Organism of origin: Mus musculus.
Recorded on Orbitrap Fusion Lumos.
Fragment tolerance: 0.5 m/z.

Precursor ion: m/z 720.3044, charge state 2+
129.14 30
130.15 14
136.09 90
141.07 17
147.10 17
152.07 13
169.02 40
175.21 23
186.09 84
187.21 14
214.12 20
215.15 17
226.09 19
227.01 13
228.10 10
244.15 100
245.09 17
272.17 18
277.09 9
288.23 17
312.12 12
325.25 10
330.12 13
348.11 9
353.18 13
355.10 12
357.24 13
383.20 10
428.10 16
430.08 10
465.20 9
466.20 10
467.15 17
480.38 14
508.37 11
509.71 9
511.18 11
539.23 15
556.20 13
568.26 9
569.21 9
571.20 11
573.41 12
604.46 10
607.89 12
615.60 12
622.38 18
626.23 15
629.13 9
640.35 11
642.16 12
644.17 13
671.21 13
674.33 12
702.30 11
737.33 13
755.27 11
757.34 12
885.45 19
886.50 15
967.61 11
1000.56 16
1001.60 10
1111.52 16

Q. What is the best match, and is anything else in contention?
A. NVQDGAS[+79.9663]DSEIPK
Estimated confidence: 0.90
Alternatives: NVQDGASDS[+79.9663]EIPK 0.10
Localization is not certain.

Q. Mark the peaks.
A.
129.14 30 y1-H2O
130.15 14 ?
136.09 90 ?
141.07 17 ?
147.10 17 y1
152.07 13 ?
169.02 40 ?
175.21 23 ?
186.09 84 a2
187.21 14 ?
214.12 20 b2
215.15 17 ?
226.09 19 y2-H2O
227.01 13 ?
228.10 10 ?
244.15 100 y2
245.09 17 ?
272.17 18 ?
277.09 9 ?
288.23 17 ?
312.12 12 ?
325.25 10 b3-NH3
330.12 13 ?
348.11 9 ?
353.18 13 ?
355.10 12 ?
357.24 13 y3
383.20 10 ?
428.10 16 ?
430.08 10 ?
465.20 9 ?
466.20 10 ?
467.15 17 ?
480.38 14 ?
508.37 11 ?
509.71 9 ?
511.18 11 ?
539.23 15 ?
556.20 13 ?
568.26 9 b6-NH3
569.21 9 ?
571.20 11 ?
573.41 12 y5
604.46 10 ?
607.89 12 ?
615.60 12 ?
622.38 18 ?
626.23 15 ?
629.13 9 ?
640.35 11 ?
642.16 12 ?
644.17 13 ?
671.21 13 ?
674.33 12 ?
702.30 11 ?
737.33 13 ?
755.27 11 ?
757.34 12 y7-H3PO4
885.45 19 y9-H3PO4
886.50 15 ?
967.61 11 ?
1000.56 16 y10-H3PO4
1001.60 10 y10-H3PO4 M+1
1111.52 16 ?